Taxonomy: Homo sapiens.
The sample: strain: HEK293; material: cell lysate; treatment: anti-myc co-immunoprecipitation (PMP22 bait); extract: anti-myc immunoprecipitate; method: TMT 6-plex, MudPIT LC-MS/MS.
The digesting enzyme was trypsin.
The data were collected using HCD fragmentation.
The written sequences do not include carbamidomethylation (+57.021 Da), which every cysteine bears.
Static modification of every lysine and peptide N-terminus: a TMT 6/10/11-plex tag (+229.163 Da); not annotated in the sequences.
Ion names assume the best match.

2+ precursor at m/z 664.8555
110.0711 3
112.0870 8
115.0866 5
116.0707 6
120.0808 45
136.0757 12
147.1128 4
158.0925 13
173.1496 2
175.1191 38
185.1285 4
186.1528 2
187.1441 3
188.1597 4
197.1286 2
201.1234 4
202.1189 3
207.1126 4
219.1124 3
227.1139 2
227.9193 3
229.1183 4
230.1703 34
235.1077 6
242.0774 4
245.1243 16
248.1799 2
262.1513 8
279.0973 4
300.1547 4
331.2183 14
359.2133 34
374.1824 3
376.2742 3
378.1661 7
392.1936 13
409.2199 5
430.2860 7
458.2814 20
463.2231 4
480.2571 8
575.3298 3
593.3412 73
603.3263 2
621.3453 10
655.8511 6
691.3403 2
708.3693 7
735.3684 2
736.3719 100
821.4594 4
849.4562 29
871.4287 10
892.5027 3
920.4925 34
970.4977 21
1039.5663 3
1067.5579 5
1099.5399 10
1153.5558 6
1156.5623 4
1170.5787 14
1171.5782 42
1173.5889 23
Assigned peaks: 175.1191 -> y1+ | 262.1513 -> y2+ | 409.2199 -> y3+ | 480.2571 -> y4+ | 593.3412 -> y5+ | 708.3693 -> y6+ | 871.4287 -> y7+ | 970.4977 -> y8+ | 359.2133 -> b1+ | 458.2814 -> b2+ | 621.3453 -> b3+ | 736.3719 -> b4+ | 849.4562 -> b5+ | 920.4925 -> b6+ | 1067.5579 -> b7+ | 158.0925 -> y1-NH3+ | 245.1243 -> y2-NH3+ | 392.1936 -> y3-NH3+ | 575.3298 -> y5-H2O+ | 691.3403 -> y6-NH3+ | 331.2183 -> a1+ | 430.2860 -> a2+ | 821.4594 -> a5+ | 892.5027 -> a6+ | 1039.5663 -> a7+ | 655.8511 -> parent-H2O++ | 185.1285 -> internal-IA | 201.1234 -> internal-DI-CO | 207.1126 -> internal-FS-CO | 219.1124 -> internal-AF | 229.1183 -> internal-DI | 235.1077 -> internal-FS | 279.0973 -> internal-YD | 300.1547 -> internal-DIA | 378.1661 -> internal-VYD | 112.0870 -> Imm-R-NH3 | 120.0808 -> Imm-F | 136.0757 -> Imm-Y | 230.1703 -> whole tag
Best candidate: EVYDIAFSR
How sure: near certain, 99%
Mods: only the fixed ones; Matched intensity: 80%; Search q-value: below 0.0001; Residues the ladder does not order: none